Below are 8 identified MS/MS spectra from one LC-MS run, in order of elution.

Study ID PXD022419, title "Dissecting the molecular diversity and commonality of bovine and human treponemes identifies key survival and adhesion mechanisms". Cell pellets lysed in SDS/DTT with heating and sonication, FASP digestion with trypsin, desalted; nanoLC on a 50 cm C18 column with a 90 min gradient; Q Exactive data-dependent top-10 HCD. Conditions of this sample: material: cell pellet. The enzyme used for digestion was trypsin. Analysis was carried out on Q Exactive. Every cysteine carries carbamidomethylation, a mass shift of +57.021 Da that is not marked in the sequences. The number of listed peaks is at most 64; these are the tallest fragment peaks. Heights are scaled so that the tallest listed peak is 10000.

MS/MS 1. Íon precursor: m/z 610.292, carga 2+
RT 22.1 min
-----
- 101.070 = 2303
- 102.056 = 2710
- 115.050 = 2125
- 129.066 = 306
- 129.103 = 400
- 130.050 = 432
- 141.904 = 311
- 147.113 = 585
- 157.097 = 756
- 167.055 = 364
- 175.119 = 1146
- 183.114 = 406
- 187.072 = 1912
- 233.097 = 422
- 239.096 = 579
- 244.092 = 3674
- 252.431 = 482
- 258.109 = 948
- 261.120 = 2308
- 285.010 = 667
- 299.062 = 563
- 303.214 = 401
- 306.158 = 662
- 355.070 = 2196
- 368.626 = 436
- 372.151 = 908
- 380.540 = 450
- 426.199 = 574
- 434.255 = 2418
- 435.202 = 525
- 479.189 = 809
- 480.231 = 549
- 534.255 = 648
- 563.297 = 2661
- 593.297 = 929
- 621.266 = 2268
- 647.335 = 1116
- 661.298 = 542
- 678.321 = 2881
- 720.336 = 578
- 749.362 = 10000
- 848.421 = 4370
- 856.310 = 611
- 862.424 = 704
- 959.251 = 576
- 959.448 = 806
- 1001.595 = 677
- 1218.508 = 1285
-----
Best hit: GGEQVADEMRK 99%
Calculated mass: 1218.5663 Da
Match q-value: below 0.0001
Order not shown by the fragments: none
Interpreted peaks:
| m/z | ion |
|---|---|
| 101.070 | imm Q |
| 102.056 | imm E |
| 115.050 | b2 |
| 129.103 | y1-H2O |
| 147.113 | y1 |
| 187.072 | GE internal |
| 244.092 | b3 |
| 258.109 | EQ internal |
| 303.214 | y2 |
| 372.151 | b4 |
| 434.255 | y3 |
| 480.231 | y8-NH3^2+ |
| 563.297 | y4 |
| 661.298 | y5-NH3 |
| 678.321 | y5 |
| 749.362 | y6 |
| 848.421 | y7 |

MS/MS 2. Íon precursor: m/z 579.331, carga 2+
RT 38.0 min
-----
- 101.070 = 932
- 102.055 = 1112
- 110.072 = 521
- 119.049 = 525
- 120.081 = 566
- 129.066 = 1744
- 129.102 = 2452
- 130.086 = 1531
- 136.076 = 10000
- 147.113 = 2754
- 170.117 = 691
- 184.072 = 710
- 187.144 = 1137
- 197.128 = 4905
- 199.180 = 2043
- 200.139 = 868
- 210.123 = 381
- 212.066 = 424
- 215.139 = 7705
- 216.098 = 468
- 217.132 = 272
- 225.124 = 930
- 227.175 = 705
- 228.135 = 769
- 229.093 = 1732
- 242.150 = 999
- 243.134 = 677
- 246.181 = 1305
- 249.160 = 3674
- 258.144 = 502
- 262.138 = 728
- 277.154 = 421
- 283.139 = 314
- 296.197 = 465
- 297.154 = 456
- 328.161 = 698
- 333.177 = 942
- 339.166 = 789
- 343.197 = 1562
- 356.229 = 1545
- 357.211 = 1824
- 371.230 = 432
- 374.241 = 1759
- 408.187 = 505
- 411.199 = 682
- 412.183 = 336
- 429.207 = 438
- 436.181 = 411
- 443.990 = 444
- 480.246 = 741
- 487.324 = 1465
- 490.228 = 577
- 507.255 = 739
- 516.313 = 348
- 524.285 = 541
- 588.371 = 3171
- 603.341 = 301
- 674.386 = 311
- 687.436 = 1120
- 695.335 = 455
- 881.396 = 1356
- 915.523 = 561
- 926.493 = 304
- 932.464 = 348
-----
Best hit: EINNVTIQVK 99%
Calculated mass: 1156.6452 Da
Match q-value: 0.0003
Order not shown by the fragments: E1-I2
Interpreted peaks:
| m/z | ion |
|---|---|
| 101.070 | imm Q |
| 102.055 | a1 |
| 129.102 | y1-H2O |
| 130.086 | y1-NH3 |
| 147.113 | y1 |
| 215.139 | a2 |
| 225.124 | b2-H2O |
| 243.134 | b2 |
| 246.181 | y2 |
| 328.161 | NNV internal |
| 339.166 | b3-H2O |
| 343.197 | TIQ internal |
| 356.229 | y3-H2O |
| 357.211 | y3-NH3 |
| 374.241 | y3 |
| 429.207 | NNVT internal |
| 487.324 | y4 |
| 588.371 | y5 |
| 687.436 | y6 |
| 915.523 | y8 |
Probably mixed in: YLADNTFADK [z=2] - y2 262.138, b2 277.154, y3 333.177, y4 480.246, y6 695.335, y8 881.396

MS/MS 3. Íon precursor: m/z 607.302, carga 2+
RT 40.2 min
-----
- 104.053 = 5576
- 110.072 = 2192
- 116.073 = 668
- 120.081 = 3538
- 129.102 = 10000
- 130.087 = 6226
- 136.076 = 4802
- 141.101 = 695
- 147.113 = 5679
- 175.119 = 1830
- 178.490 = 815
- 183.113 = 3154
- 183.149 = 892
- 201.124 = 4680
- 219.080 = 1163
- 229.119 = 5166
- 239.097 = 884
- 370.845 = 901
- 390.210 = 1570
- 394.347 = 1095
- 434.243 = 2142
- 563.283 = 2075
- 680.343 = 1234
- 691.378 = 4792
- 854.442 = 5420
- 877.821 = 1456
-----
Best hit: LDMYKEMGVK 99%
Calculated mass: 1212.5883 Da
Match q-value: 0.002
Order not shown by the fragments: L1-D2, M7-V9
Interpreted peaks:
| m/z | ion |
|---|---|
| 104.053 | imm M |
| 129.102 | y1-H2O |
| 130.087 | y1-NH3 |
| 136.076 | imm Y |
| 147.113 | y1 |
| 201.124 | a2 |
| 229.119 | b2 |
| 434.243 | y4 |
| 563.283 | y5 |
| 691.378 | y6 |
| 854.442 | y7 |

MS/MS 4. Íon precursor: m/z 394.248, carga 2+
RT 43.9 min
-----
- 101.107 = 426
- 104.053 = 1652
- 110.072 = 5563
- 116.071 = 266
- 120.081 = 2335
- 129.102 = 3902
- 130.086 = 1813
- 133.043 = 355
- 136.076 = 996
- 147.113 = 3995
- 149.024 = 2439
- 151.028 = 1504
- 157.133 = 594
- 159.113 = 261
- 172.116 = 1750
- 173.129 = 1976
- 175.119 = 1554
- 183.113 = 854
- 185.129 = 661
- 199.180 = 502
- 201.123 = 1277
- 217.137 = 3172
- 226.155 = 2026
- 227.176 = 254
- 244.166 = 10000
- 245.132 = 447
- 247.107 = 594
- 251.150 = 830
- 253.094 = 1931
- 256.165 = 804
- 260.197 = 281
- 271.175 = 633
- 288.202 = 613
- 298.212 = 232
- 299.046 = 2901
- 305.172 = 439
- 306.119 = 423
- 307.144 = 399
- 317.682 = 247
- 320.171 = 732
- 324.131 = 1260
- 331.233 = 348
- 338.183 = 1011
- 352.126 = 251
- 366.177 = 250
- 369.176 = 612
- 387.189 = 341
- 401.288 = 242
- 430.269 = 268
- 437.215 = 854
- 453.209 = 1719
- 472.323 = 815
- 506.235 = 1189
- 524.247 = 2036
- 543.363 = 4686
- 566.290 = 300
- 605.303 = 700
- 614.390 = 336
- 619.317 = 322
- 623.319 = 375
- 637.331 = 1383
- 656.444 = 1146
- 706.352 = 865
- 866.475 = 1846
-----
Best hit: MLAAIIR 99%
Calculated mass: 786.4786 Da
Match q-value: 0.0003
Order not shown by the fragments: none
Interpreted peaks:
| m/z | ion |
|---|---|
| 104.053 | imm M |
| 175.119 | y1 |
| 217.137 | a2 |
| 245.132 | b2 |
| 271.175 | y2-NH3 |
| 288.202 | y2 |
| 401.288 | y3 |
| 472.323 | y4 |
| 543.363 | y5 |
| 656.444 | y6 |
Probably mixed in: LSLHDAISVPK [z=3] - y1 147.113, b2 201.123, y2 244.166, b5 566.290, y6 614.390, b6 637.331, y8 866.475

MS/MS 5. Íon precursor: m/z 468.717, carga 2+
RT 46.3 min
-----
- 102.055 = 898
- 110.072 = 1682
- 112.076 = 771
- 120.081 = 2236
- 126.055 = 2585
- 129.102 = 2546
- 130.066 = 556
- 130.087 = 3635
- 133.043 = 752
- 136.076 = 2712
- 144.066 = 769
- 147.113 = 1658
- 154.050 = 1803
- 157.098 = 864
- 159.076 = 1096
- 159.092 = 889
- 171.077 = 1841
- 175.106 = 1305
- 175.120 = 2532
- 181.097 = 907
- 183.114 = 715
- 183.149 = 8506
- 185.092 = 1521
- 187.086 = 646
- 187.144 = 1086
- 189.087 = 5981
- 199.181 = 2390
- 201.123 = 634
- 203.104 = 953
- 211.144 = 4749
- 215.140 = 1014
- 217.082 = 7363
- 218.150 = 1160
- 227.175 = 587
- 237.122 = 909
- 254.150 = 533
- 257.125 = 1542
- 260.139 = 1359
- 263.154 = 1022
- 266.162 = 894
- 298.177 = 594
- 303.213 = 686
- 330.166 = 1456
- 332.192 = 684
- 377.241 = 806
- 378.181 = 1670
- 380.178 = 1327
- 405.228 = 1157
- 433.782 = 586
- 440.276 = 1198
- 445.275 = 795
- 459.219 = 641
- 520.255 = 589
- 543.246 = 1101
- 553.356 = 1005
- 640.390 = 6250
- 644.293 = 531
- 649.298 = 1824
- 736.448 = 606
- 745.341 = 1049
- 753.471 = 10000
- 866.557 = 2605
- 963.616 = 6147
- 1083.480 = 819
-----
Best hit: TWEDMVR 90%
Calculated mass: 935.4171 Da
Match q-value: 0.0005
Order not shown by the fragments: T1-W2, M5-V6
Interpreted peaks:
| m/z | ion |
|---|---|
| 102.055 | imm E |
| 159.092 | imm W |
| 175.120 | y1 |
| 260.139 | a2 |
| 405.228 | y3 |
| 520.255 | y4 |
| 649.298 | y5 |
Probably mixed in: SEIIPIISLHKR [z=3] - b2 217.082, y2 303.213, b3 330.166, y3 440.276, y4 553.356, y5 640.390, y6 753.471, y7 866.557, y8 963.616

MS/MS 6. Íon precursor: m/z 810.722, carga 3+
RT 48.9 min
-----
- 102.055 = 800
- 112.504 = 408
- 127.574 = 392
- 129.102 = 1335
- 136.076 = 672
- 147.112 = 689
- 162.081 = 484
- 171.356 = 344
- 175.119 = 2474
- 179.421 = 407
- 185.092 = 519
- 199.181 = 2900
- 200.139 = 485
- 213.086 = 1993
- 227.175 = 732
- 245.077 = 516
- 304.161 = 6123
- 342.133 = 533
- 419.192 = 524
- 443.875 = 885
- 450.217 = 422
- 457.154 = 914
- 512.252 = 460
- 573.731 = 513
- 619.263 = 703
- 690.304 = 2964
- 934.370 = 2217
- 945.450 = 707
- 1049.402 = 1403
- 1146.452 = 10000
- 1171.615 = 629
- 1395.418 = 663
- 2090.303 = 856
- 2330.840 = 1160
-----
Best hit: ILTSAKAELDELPDEDAAEDER 90%
Calculated mass: 2429.1446 Da
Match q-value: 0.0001
Order not shown by the fragments: T3-E11, E15-D16, A18-E19
Interpreted peaks:
| m/z | ion |
|---|---|
| 102.055 | imm E |
| 175.119 | y1 |
| 185.092 | PD-CO internal |
| 199.181 | a2 |
| 200.139 | AK internal |
| 213.086 | PD internal |
| 227.175 | b2 |
| 245.077 | DE internal |
| 304.161 | y2 |
| 419.192 | y3 |
| 457.154 | PDED internal |
| 573.731 | y10^2+ |
| 619.263 | y5 |
| 690.304 | y6 |
| 934.370 | y8 |
| 1049.402 | y9 |
| 1146.452 | y10 |
| 1171.615 | b11 |

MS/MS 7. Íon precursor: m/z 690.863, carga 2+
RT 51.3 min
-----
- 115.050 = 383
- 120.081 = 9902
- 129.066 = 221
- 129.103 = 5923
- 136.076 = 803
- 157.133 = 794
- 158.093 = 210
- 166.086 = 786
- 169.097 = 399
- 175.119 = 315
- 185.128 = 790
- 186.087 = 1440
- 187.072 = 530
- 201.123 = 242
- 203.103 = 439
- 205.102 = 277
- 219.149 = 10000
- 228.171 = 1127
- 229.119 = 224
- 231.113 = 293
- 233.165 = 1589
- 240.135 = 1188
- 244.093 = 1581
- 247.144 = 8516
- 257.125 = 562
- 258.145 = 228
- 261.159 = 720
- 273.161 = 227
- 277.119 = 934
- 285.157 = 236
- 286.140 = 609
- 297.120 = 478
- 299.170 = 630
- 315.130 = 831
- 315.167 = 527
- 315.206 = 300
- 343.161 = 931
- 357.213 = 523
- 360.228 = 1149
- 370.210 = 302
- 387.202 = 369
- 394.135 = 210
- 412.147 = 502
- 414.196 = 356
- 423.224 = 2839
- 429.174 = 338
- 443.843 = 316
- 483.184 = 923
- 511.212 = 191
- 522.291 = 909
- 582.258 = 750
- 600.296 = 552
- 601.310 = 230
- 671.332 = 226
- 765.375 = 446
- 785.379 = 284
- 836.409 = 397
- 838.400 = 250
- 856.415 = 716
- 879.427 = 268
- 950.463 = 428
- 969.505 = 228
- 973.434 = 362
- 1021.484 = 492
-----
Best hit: VFIANAGGEVKEF 99%
Calculated mass: 1379.7085 Da
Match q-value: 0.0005
Order not shown by the fragments: V1-F2, G7-E9, K11-E12
Interpreted peaks:
| m/z | ion |
|---|---|
| 115.050 | GG internal |
| 120.081 | imm F |
| 129.066 | AG internal |
| 157.133 | IA-CO internal |
| 158.093 | AN-CO internal |
| 166.086 | y1 |
| 185.128 | IA internal |
| 186.087 | AN internal |
| 187.072 | GE internal |
| 201.123 | EV-CO internal |
| 219.149 | a2 |
| 228.171 | VK internal |
| 229.119 | EV internal |
| 233.165 | FI-CO internal |
| 240.135 | KE-H2O internal |
| 244.093 | GGE internal |
| 247.144 | b2 |
| 257.125 | ANA internal |
| 258.145 | KE internal |
| 261.159 | FI internal |
| 277.119 | y2-H2O |
| 286.140 | GEV internal |
| 299.170 | IAN internal |
| 315.130 | AGGE internal |
| 343.161 | GGEV internal |
| 357.213 | EVK internal |
| 360.228 | b3 |
| 370.210 | IANA internal |
| 423.224 | y3 |
| 522.291 | y4 |
| 765.375 | y7 |
| 836.409 | y8 |
| 950.463 | y9 |
| 1021.484 | y10 |

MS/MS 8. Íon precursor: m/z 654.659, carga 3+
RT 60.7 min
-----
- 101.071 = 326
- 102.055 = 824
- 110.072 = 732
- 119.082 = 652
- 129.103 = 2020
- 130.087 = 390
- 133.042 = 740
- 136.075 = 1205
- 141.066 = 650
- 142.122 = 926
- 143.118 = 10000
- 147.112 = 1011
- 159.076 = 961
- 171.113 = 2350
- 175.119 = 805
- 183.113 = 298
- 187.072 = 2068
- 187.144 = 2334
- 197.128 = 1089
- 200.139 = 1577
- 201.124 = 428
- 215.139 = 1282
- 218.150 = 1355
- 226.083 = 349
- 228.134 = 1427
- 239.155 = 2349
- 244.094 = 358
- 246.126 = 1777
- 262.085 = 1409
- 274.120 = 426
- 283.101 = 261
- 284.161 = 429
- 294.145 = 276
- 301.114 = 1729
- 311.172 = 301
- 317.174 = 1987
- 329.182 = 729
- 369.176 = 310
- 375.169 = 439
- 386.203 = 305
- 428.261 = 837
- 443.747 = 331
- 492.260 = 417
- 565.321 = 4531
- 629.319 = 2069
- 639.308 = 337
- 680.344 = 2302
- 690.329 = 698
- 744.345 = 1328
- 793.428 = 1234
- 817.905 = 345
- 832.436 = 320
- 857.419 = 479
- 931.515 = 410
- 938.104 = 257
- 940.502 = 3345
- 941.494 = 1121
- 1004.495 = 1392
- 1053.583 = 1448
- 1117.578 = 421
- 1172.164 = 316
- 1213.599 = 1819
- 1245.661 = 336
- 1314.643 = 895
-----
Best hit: AVGENLTCIFIDHGLM[Oxidation]R 99%
Calculated mass: 1960.9499 Da
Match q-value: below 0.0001
Order not shown by the fragments: A1-V2, E4-T7, G14-M16
Interpreted peaks:
| m/z | ion |
|---|---|
| 102.055 | imm E |
| 110.072 | imm H |
| 133.042 | imm C(cam) |
| 143.118 | a2 |
| 171.113 | b2 |
| 175.119 | y1 |
| 200.139 | a3 |
| 228.134 | b3 |
| 283.101 | GEN-H2O internal |
| 301.114 | GEN internal |
| 311.172 | NLT-H2O internal |
| 329.182 | NLT internal |
| 375.169 | LTC internal |
| 428.261 | y4-CH4SO |
| 492.260 | y4 |
| 565.321 | y5-CH4SO |
| 629.319 | y5 |
| 639.308 | y10^2+ |
| 680.344 | y6-CH4SO |
| 744.345 | y6 |
| 793.428 | y7-CH4SO |
| 857.419 | y7 |
| 940.502 | y8-CH4SO |
| 1004.495 | y8 |
| 1053.583 | y9-CH4SO |
| 1117.578 | y9 |